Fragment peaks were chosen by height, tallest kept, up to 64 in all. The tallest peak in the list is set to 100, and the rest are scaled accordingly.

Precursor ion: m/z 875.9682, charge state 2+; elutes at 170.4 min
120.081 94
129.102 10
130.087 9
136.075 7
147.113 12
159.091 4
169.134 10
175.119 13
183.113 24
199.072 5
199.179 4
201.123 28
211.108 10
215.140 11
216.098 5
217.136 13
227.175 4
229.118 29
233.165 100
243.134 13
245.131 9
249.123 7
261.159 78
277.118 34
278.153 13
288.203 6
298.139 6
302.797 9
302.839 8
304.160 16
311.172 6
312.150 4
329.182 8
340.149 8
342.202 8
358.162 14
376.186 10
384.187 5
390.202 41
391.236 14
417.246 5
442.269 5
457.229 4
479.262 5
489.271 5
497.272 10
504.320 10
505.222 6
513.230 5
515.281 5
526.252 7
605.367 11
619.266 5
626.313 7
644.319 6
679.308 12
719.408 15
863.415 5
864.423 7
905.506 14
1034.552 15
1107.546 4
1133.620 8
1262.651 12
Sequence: LFEVEVESVNTLLMK - firm
Mods: none
Chemical formula: C79H131N17O25S
Calculated mass: 1749.9223 Da
Error: -0.2 ppm
Backbone bonds with an ion: 12 of 14
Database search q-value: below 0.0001
Protein's organism: Proteus mirabilis
Identified fragments: 120.08 is immonium F, 129.10 is y1-H2O, 130.09 is y1-NH3, 147.11 is y1, 199.18 is int LL-CO, 201.12 is int EV-CO, 211.11 is int EV-H2O, 215.14 is int TL, 216.10 is int NT, 217.14 is int LM-CO, 227.18 is int LL, 229.12 is int EV, 233.17 is a2, 245.13 is int LM, 249.12 is int FE-CO, 261.16 is b2, 277.12 is int FE, 278.15 is y2, 311.17 is int NTL-H2O, 329.18 is int NTL, 340.15 is int EVE-H2O, 358.16 is int EVE, 376.19 is int FEV, 390.20 is b3, 391.24 is y3, 457.23 is int EVEV, 489.27 is b4, 504.32 is y4, 605.37 is y5, 719.41 is y6, 905.51 is y8, 1034.55 is y9, 1133.62 is y10, 1262.65 is y11

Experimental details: Species listed for the study: Candida albicans and Proteus mirabilis HI4320. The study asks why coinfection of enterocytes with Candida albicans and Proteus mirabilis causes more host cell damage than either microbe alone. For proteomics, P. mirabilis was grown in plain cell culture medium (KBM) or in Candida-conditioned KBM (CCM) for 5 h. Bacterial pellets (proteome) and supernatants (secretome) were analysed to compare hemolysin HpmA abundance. Pellets were bead-beaten in SDS lysis buffer; supernatants were concentrated on C4 SPE. Proteins were reduced, alkylated, acetone-precipitated and digested with trypsin/LysC. Nano-LC on a 50 cm C18 column, positive ESI, Q Exactive HF data-dependent Top15 HCD, label-free. Experimental condition: strain: HI4320; medium: KBM cell culture medium; treatment: none (unconditioned medium); time: 5 h. Digested with trypsin. Instrument used: Q Exactive HF.